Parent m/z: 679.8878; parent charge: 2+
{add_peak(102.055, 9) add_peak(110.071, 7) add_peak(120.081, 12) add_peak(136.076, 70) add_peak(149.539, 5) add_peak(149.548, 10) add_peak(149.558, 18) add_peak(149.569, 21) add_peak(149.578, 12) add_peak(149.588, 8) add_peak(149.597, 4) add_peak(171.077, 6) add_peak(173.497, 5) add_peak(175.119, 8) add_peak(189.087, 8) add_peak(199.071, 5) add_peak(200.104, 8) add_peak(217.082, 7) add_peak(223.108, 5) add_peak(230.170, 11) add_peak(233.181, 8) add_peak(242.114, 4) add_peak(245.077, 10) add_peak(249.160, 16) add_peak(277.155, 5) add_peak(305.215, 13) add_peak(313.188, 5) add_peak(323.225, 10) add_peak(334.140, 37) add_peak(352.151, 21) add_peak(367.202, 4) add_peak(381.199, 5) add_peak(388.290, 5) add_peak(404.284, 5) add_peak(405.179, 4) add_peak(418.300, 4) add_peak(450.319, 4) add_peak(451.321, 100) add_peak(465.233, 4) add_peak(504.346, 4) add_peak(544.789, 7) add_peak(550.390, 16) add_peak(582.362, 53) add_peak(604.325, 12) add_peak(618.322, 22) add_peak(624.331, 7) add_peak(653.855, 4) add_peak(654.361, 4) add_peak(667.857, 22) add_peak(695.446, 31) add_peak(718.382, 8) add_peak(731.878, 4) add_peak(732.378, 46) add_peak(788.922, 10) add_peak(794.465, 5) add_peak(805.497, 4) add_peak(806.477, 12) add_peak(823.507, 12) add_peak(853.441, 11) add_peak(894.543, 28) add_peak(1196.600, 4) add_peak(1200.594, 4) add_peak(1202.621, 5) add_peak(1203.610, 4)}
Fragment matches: y1+ at 451.321; immonium Y at 136.076; y2+ at 582.362; b3-H2O+ at 334.140; y3+ at 695.446; y5+ at 894.543; b3+ at 352.151; internal-YI-CO at 249.160; tag ion at 305.215; y4+ at 823.507; y4-NH3+ at 806.477; internal-AQ at 200.104; b2+ at 189.087; b2-H2O+ at 171.077; internal-IAQ at 313.188; internal-YI at 277.155; y4-H2O+ at 805.497; b4+ at 465.233
Interpretation: TSYIAQLMK[TMTpro]
Reliability: 99%
Lower-ranked matches: -
Modified residues: a TMTpro tag on K9 | Mass error: +0.8 ppm | Cleavages seen: 7 of 8 | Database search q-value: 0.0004 | Protein match: 28S rRNA (cytosine-C(5))-methyltransferase (Nop2, Q922K7) | Protein positions: 384-392 | Order not shown by the fragments: T1-S2

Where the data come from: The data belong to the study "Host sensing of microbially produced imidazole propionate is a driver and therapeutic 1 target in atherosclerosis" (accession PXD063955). This sample is of Mus musculus origin. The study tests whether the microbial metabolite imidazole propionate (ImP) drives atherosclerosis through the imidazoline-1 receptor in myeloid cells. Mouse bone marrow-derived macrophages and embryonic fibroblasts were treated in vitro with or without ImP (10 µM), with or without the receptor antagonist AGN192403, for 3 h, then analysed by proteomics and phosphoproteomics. Enzyme used for proteolysis: trypsin. Instrument: Orbitrap Fusion, HCD.